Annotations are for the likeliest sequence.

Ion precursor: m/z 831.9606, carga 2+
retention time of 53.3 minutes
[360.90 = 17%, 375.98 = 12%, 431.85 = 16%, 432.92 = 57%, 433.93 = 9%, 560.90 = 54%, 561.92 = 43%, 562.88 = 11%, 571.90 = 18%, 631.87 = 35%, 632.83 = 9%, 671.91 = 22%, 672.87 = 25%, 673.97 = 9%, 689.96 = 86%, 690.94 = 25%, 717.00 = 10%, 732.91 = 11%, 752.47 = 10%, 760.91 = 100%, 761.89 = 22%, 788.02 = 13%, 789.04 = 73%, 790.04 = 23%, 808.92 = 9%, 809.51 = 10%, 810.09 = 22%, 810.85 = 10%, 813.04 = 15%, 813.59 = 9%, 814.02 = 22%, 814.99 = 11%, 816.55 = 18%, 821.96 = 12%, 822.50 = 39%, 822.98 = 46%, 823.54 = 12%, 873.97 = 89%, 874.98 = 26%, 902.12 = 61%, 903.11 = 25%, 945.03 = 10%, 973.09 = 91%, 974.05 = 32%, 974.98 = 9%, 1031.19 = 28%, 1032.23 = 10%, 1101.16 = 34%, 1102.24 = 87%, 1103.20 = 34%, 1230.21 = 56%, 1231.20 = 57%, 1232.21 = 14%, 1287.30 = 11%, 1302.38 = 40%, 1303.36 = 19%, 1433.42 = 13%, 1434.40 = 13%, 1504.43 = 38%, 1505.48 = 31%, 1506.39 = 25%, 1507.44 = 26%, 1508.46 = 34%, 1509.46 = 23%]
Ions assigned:
  375.98 y1+
  432.92 y2+
  689.96 y4+
  789.04 y5+
  902.12 y6+
  1031.19 y7+
  1102.24 y8+
  1231.20 y9+
  1302.38 y10+
  360.90 b1+
  431.85 b2+
  560.90 b3+
  631.87 b4+
  760.91 b5+
  873.97 b6+
  973.09 b7+
  1101.16 b8+
  1230.21 b9+
  1287.30 b10+
  671.91 y4-H2O+
  822.98 parent-H2O++
  433.93 y2+ M+1
  632.83 b4+ M+1
  690.94 y4+ M+1
  761.89 b5+ M+1
  790.04 y5+ M+1
  874.98 b6+ M+1
  903.11 y6+ M+1
  974.05 b7+ M+1
  1032.23 y7+ M+1
  1103.20 y8+ M+1
  1232.21 y9+ M+1
  1303.36 y10+ M+1
Ranking:
1. [TMT6plex]-MAEAELVQEGK[TMT6plex] (confident, 99%)
Modified residues: a TMT 6/10/11-plex tag on the N-terminus and a TMT 6/10/11-plex tag on K11; Formula: C66[13C]8H125N15[15N]2O23S; Share of listed intensity explained: 70%; Cleavages seen: 10 of 10; Protein match: Caspase-14 (CASP14, P31944); Location: 213-223; Species: Homo sapiens; Order not fixed by the main ion series: none

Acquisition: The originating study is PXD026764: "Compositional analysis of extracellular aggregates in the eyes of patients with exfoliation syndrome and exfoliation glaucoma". Sample origin: Homo sapiens. Capsules decellularized, lysed in SDS, S-trap trypsin digestion, TMT 11-plex labeling, pH 9 reversed-phase step elution by ACN percentage, then low-pH C18 nanoLC on Orbitrap Fusion with MS3 reporter detection. Conditions of this sample: material: lens capsule; fraction: 17% acetonitrile elution step. Proteins were proteolysed with trypsin. MS instrument: Orbitrap Fusion | fragmentation: CID. The fragment scans are low resolution (about ±0.5 m/z).